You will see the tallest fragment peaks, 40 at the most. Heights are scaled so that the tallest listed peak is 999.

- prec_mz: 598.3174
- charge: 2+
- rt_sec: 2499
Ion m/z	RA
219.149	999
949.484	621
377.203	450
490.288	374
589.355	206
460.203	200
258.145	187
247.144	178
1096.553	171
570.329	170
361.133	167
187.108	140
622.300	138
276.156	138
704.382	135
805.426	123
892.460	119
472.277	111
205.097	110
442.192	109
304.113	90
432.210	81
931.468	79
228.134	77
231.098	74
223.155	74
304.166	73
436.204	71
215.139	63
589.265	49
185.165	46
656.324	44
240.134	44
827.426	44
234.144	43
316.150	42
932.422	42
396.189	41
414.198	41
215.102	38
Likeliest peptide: VFGSTDVLTEK [high, 99%]
Backbone bonds with an ion: 9 of 10
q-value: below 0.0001
Taxon: Leishmania mexicana
Observed mass: 1194.620 Da
Residues whose order the peaks leave open: E10-K11
Ion assignments:
187.108 internal DV-CO
205.097 internal FG
215.102 internal DV
215.139 internal LT
219.149 a2+
231.098 internal TE
247.144 b2+
258.145 y2-H2O+
276.156 y2+
304.113 internal STD
304.166 b3+
316.150 internal TDV
361.133 internal GSTD
377.203 y3+
472.277 y4-H2O+
490.288 y4+
589.265 b6-H2O+
589.355 y5+
704.382 y6+
805.426 y7+
892.460 y8+
931.468 y9-H2O+
949.484 y9+
1096.553 y10+

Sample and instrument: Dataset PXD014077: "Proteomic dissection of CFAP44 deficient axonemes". Sampled organism(s): Leishmania mexicana MHOM/GT/2001/U1103. Recorded for this sample: strain: MHOM/GT/2001/U1103 Cas9 T7; material: flagellar skeletons (axonemes) of promastigotes; genotype: parental (Cas9 T7); extract: detergent- and salt-insoluble flagellar skeleton fraction. The enzyme used for digestion was trypsin. Fragment spectra were generated by HCD and measured on Q Exactive.